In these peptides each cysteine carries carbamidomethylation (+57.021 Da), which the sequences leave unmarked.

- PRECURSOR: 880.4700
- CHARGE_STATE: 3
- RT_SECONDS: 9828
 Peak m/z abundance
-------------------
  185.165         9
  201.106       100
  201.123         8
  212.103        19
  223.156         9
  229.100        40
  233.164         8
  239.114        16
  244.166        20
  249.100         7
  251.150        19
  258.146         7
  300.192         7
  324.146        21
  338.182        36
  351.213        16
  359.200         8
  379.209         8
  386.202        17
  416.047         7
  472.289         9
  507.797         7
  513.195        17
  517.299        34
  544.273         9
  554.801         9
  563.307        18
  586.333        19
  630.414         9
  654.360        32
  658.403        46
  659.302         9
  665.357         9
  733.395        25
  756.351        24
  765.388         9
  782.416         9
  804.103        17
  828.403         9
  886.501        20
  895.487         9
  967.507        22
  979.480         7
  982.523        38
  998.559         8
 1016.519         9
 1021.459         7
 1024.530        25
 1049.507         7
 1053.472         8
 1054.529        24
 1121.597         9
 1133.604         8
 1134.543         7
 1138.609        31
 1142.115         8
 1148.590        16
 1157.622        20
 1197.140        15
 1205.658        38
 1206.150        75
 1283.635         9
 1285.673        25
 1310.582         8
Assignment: PMPPRPPLPNQQFGVSLQHLQEK as its M+1 isotope
Probability: 80%
Other candidates: other (20%)
Precursor neutral mass: 2638.388 Da (M+1 peak)
Explained peaks:
| m/z | ion |
|---|---|
| 517.299 | y4+ |
| 654.360 | y5+ |
| 782.416 | y6+ |
| 895.487 | y7+ |
| 982.523 | y8+ |
| 1138.609 | y10+ |
| 1285.673 | y11+ |
| 1205.658 | y21++ |
| 804.103 | y21+++ |
| 229.100 | b2+ |
| 886.501 | b8+ |
| 258.146 | y2-H2O+ |
| 386.202 | y3-H2O+ |
| 765.388 | y6-NH3+ |
| 1121.597 | y10-NH3+ |
| 1197.140 | y21-NH3++ |
| 201.106 | a2+ |
| 300.192 | int VSL |
| 351.213 | int PPR |
| 379.209 | int LQH |
| 658.403 | int PPRPPL |
| 1206.150 | y21++ iso1 |

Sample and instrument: The sample was sourced from Homo sapiens. Experimental condition: material: eutopic endometrial stromal cells; method: SILAC spike-in standard, Q Exactive LC-MS/MS. Digested with trypsin. Ion dissociation was performed by HCD.